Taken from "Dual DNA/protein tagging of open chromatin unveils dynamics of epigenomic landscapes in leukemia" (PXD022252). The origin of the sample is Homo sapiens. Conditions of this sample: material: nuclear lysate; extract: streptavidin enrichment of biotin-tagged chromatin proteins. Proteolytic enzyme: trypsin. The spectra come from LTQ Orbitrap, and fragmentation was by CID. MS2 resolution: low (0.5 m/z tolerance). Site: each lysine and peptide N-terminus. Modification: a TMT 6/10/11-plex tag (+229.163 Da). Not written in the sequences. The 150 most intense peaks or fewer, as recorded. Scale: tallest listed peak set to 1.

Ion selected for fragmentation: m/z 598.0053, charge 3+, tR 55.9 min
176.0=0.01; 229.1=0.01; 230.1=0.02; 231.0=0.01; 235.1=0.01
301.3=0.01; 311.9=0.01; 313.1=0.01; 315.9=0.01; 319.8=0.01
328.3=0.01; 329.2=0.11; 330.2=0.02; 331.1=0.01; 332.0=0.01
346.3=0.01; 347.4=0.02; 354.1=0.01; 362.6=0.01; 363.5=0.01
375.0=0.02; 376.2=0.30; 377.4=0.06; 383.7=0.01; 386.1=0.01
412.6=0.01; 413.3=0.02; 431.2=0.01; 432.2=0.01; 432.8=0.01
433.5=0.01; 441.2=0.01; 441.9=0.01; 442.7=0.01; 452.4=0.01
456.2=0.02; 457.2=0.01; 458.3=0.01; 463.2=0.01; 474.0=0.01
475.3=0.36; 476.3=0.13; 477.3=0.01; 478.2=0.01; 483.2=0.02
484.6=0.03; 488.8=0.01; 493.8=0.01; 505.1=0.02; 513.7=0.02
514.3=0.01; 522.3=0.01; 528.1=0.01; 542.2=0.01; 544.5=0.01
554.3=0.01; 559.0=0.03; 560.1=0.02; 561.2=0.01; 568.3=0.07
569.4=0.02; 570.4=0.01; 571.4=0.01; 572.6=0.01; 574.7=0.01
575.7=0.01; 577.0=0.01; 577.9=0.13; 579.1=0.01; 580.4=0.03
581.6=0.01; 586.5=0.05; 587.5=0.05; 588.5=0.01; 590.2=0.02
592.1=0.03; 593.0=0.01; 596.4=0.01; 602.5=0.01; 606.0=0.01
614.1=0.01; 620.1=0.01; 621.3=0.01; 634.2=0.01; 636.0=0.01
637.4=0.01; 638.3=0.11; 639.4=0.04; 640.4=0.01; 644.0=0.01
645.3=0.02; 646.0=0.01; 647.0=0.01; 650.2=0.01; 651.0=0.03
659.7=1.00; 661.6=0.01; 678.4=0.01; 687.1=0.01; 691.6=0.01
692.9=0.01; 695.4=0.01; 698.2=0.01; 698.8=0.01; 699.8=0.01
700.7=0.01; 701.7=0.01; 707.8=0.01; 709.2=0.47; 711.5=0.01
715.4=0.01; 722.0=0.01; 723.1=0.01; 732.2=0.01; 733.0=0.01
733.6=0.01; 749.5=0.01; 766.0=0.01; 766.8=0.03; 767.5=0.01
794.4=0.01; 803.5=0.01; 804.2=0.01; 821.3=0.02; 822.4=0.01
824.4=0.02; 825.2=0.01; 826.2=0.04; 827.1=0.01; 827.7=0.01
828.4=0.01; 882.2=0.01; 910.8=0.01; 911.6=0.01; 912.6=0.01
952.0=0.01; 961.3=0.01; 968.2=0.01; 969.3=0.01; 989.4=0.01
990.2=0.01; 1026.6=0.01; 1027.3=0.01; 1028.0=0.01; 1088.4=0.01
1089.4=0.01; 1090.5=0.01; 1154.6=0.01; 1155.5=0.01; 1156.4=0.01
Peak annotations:
m/z 659.7: b10^2+
m/z 709.2: b11^2+
m/z 475.3: y2
m/z 376.2: y1
m/z 476.3: y2 isotope
m/z 577.9: b9^2+
m/z 638.3: y3
m/z 329.2: b1
m/z 568.3: a4
m/z 377.4: y1 isotope
m/z 639.4: y3 isotope
m/z 484.6: y6^2+
m/z 592.1: precursor-H2O^3+
Candidate peptides:
  VPGLPMSDQYVK - near certain
Formula: C76[13C]8H136N16[15N]2O22S
Theoretical neutral mass: 1791.0006 Da
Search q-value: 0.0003
Protein: AP-3 complex subunit delta-1 (AP3D1, O14617)
Species: Homo sapiens